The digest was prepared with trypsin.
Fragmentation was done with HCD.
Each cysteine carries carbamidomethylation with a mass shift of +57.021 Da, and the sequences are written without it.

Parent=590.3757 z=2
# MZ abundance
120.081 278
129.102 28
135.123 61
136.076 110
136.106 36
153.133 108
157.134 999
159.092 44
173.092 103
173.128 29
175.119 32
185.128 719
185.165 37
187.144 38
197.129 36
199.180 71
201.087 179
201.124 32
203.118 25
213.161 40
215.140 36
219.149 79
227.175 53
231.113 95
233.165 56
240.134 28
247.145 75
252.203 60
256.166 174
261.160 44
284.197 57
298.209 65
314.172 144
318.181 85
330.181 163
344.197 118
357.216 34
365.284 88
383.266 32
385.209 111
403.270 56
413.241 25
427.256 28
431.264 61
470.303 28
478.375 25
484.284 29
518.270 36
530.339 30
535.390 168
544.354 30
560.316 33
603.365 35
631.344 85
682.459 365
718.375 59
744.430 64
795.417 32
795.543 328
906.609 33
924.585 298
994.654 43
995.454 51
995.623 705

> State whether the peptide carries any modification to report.
Yes. Present: a heavy SILAC label on K11.

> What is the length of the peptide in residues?
Number of residues: 11.

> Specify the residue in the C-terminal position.
It is lysine (K).

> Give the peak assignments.
mz,ion
153.133,y1
252.203,y2
365.284,y3
478.375,y4
535.390,y5
682.459,y6
795.543,y7
924.585,y8
995.623,y9
185.128,b2
256.166,b3
385.209,b4
135.123,y1-18
136.106,y1-17
157.134,a2
357.216,a4
173.092,internal-AE-28
185.165,internal-LV-28
199.180,internal-LL-28
201.087,internal-AE
213.161,internal-LV
227.175,internal-LL
233.165,internal-LF-28
261.160,internal-LF
284.197,internal-GLL
314.172,internal-LAE
318.181,internal-LFG
383.266,internal-GLLV
427.256,internal-LAEL
431.264,internal-LFGL
120.081,F immonium

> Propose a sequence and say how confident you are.
ALAELFGLLVK[Label:13C(6)]
Chance of being right: 99%